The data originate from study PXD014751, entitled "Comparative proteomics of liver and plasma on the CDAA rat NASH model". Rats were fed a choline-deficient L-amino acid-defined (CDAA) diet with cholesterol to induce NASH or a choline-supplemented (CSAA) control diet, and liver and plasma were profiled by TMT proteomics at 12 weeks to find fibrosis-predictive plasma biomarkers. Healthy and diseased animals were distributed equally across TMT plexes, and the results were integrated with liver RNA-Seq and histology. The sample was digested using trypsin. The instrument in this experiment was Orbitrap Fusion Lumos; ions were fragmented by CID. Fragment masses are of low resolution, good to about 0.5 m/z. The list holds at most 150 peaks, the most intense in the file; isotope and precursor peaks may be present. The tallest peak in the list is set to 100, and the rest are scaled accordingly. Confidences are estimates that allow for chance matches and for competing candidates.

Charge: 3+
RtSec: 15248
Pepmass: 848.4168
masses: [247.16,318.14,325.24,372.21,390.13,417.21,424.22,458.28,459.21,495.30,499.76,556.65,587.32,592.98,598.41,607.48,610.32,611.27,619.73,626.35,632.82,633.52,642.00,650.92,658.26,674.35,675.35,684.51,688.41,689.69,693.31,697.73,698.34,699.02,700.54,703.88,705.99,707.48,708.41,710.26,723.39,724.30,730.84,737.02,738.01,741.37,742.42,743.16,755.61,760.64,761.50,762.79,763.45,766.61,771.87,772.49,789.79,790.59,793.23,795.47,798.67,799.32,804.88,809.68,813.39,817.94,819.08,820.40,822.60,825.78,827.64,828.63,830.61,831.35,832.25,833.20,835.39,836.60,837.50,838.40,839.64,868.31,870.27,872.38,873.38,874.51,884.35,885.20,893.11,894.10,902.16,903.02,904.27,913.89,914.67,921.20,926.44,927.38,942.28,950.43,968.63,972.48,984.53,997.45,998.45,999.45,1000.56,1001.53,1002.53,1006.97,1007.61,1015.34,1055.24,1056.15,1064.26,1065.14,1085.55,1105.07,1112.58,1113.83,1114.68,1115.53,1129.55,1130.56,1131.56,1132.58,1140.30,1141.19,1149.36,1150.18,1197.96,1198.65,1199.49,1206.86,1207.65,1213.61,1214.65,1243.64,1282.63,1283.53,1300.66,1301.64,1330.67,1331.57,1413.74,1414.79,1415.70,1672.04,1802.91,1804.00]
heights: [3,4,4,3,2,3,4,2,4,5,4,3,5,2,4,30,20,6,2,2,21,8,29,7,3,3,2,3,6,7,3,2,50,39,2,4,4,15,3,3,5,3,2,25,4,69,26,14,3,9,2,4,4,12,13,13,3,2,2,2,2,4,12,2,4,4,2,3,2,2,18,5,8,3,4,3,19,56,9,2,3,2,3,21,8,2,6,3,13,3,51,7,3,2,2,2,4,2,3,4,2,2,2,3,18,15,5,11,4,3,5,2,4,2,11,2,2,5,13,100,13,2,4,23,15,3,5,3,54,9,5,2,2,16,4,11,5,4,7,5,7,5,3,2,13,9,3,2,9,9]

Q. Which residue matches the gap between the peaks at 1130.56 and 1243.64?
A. For a gap of 113.08, the match is leucine or isoleucine (L/I), with residue mass 113.08.

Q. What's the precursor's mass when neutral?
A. 2542.229 Da; that is (m/z − 1.00728) times 3.

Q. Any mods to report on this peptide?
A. Yes, specifically a TMT 6/10/11-plex tag on the N-terminus.

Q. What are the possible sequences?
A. (+229.16)-DIETFYNTSIEEMPLNVADL, probability 0.99

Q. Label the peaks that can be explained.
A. 247.16 [y2], 318.14 [y3], 417.21 [y4], 741.37 [y7], 872.38 [y8], 1001.53 [y9], 1130.56 [y10], 1243.64 [y11], 1330.67 [y12], 458.28 [b2], 587.32 [b3], 688.41 [b4], 835.39 [b5], 998.45 [b6], 1112.58 [b7], 1213.61 [b8], 607.48 [b8^2], 1300.66 [b9], 1413.74 [b10], 707.48 [b10^2], 771.87 [b11^2], 836.60 [b12^2], 1802.91 [b13], 902.16 [b13^2], 950.43 [b14^2], 1006.97 [b15^2], 1064.26 [b16^2], 1113.83 [b17^2], 1149.36 [b18^2], 1206.86 [b19^2], 626.35 [y6-H2O], 723.39 [y7-H2O], 698.34 [b10-H2O^2], 827.64 [b12-H2O^2], 893.11 [b13-H2O^2], 742.42 [y7 iso1], 873.38 [y8 iso1], 1002.53 [y9 iso1], 1131.56 [y10 iso1], 1214.65 [b8 iso1], 1301.64 [b9 iso1], 1331.57 [y12 iso1], 1414.79 [b10 iso1], 1804.00 [b13 iso1]

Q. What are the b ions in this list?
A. b2, b3, b4, b5, b6, b7, b8, b9, b10, b11, b12, b13, b14, b15, b16, b17, b18 and b19.

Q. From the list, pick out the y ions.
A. y2, y3, y4, y7, y8, y9, y10, y11 and y12.

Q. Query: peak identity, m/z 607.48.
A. The ion at m/z 607.48 is b8^2, corresponding to the first 8 residues (DIETFYNT), charge 2+.